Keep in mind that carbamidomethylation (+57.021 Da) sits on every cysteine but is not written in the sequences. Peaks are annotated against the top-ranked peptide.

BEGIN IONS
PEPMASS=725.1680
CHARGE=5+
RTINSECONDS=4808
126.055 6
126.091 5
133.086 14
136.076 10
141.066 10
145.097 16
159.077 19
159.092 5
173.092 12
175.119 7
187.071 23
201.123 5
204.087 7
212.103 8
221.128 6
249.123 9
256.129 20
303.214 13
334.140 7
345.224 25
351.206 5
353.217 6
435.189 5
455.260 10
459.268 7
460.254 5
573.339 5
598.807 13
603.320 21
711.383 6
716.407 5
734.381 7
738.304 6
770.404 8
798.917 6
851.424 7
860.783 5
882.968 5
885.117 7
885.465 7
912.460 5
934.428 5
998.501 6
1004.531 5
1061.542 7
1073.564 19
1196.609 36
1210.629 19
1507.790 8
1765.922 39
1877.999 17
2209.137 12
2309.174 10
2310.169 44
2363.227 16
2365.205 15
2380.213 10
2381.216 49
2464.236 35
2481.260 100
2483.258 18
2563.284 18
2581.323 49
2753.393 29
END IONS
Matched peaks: no ion series assigned
Hits: no reliable match
Measured neutral mass: 3620.804 Da

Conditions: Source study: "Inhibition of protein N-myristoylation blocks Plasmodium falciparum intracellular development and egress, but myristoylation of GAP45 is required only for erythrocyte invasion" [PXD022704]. The sample analysed here came from Plasmodium falciparum 3D7. Recorded for this sample: strain: 3D7; material: schizont-stage parasites (saponin-lysed infected erythrocytes); treatment: vehicle (DMSO); time: 11 hours labelling, 34 to 45 hours post-invasion; medium: RPMI 1640 with Albumax II; extract: YnMyr-labelled proteins, neutravidin enriched. Enzymatic digestion was performed using trypsin. The mass spectrometer used for acquisition was Q Exactive.